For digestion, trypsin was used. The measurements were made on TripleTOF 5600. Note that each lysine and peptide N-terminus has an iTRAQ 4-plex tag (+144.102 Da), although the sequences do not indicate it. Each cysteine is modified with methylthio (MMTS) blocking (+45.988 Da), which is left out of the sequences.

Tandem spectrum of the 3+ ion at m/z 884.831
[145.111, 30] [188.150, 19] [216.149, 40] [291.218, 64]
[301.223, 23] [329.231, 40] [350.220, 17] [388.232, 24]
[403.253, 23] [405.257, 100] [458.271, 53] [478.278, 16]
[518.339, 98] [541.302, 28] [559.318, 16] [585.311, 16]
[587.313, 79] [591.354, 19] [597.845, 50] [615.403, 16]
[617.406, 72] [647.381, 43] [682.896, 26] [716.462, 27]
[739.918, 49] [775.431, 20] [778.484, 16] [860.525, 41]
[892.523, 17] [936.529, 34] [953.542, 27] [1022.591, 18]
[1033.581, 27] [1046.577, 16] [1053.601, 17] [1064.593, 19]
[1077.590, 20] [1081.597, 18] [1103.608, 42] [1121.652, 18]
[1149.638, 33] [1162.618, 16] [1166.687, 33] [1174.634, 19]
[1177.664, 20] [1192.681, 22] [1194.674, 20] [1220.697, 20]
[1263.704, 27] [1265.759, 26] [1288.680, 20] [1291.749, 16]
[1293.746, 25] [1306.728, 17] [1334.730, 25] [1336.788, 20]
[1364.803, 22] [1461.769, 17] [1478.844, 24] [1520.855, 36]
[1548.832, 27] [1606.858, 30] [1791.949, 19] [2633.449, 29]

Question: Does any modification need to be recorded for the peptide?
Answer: Negative.

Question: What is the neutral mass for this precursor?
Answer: 2651.471 Da, i.e. (m/z − 1.00728) × 3.

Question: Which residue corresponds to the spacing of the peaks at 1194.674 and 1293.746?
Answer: Spacing 99.072 -> valine (V), residue mass 99.068.

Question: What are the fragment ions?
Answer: 291.218: y1, 405.257: y2, 518.339: y3, 617.406: y4, 716.462: y5, 860.525: y7, 1046.577: y9, 1103.608: y10, 1174.634: y11, 1288.680: y12, 1033.581: y19 2+, 1162.618: y21 2+, 216.149: b1, 329.231: b2, 458.271: b3, 587.313: b4, 953.542: b7, 1081.597: b8, 541.302: b8 2+, 1194.674: b9, 597.845: b9 2+, 1293.746: b10, 647.381: b10 2+, 1364.803: b11, 682.896: b11 2+, 1478.844: b12, 739.918: b12 2+, 775.431: b13 2+, 1606.858: b14, 388.232: y2-NH3, 350.220: y5-NH3 2+, 936.529: b7-NH3, 1064.593: b8-NH3, 1177.664: b9-NH3, 188.150: a1, 559.318: a4, 1053.601: a8, 1166.687: a9, 1265.759: a10, 1336.788: a11

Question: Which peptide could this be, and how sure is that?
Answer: AIEEPLRQIVANAGGEGSVVLNK (near certain)